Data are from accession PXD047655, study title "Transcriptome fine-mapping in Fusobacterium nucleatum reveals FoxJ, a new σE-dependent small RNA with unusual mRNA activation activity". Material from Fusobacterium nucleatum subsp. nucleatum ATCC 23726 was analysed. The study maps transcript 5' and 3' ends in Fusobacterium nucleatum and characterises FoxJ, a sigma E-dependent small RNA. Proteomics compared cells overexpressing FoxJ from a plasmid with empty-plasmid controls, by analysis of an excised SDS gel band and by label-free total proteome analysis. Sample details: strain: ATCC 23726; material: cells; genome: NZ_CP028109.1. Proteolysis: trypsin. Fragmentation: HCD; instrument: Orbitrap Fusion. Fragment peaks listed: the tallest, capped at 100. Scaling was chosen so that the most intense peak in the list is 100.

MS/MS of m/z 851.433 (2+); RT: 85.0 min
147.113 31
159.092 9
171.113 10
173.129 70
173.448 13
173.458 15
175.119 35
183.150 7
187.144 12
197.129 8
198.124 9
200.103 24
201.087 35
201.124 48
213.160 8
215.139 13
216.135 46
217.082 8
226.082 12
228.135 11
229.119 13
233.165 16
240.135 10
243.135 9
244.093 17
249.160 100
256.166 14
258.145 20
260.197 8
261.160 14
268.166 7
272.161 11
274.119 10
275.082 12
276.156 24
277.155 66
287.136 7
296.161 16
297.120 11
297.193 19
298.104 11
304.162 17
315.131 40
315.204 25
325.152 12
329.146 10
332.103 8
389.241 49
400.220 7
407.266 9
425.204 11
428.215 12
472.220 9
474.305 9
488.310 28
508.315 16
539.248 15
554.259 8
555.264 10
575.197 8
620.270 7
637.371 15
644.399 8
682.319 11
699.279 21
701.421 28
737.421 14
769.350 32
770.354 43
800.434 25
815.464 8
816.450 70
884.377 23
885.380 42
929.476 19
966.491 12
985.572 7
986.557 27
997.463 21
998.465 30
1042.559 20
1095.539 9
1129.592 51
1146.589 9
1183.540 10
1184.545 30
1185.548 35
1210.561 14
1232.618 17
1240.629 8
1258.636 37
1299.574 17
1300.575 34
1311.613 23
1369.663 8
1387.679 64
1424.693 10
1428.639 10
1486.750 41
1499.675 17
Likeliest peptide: SKVEESLEYYSVLR 90%
PTMs: none; Molecular formula: C76H120N18O26; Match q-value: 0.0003; Source protein: GTPase Der (der, Q8RGV7); Position in protein: 238-251; Taxon: Fusobacterium nucleatum; Order not fixed by the main ion series: S1-K2, S11-L13
Annotation: [(175.12, "y1 +R"), (474.31, "y4 +SVL"), (637.37, "y5 +Y"), (800.43, "y6 +Y"), (929.48, "y7 +E"), (1042.56, "y8 +L"), (1129.59, "y9 +S"), (1258.64, "y10 +E"), (1387.68, "y11 +E"), (1486.75, "y12 +V"), (216.14, "b2 +SK"), (315.20, "b3 +V"), (1240.63, "y10-H2O"), (1369.66, "y11-H2O"), (198.12, "b2-H2O"), (297.19, "b3-H2O"), (1210.56, "b10-H2O")]